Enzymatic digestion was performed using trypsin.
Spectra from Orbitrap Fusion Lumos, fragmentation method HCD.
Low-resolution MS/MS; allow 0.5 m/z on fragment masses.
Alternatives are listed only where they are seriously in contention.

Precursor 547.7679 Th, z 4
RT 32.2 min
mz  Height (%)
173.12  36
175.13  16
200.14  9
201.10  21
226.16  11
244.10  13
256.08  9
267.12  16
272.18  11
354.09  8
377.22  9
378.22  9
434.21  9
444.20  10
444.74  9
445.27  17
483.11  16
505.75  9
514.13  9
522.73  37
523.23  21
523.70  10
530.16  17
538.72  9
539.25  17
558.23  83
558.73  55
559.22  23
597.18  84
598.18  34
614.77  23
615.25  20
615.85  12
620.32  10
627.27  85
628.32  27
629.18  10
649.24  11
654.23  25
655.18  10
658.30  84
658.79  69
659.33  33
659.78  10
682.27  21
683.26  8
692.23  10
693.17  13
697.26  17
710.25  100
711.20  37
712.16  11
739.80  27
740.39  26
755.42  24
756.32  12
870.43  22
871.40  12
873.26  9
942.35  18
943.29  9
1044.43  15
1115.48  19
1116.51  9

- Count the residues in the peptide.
  A total of 18 residues.

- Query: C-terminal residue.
  The residue is arginine (R).

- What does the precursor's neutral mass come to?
  2187.042 Da, obtained as 4 × (m/z − 1.00728).

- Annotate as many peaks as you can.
  y1 (175.13) | y4 (530.16) | y5 (627.27) | y6 (755.42) | y6^2 (378.22) | y7 (870.43) | y8 (1044.43) | y8^2 (522.73) | y9 (1115.48) | y9^2 (558.23) | y10^2 (614.77) | y11^2 (658.30) | y12^2 (739.80) | b2 (267.12) | b3 (354.09) | b4 (483.11) | b5 (597.18) | b6 (710.25) | b7 (873.26) | b6-18 (692.23) | b8-18 (942.35) | a6 (682.27) | b5 13C (598.18) | y5 13C (628.32) | b6 13C (711.20) | y6 13C (756.32) | y7 13C (871.40) | y9 13C (1116.51)

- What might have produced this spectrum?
  HESENLYSIAC[+71.0371]DKPQQVR
Reliability: 90%
Runners-up: none close

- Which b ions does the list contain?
  b2, b3, b4, b5, b6 and b7.

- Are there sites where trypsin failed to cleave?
  It has none.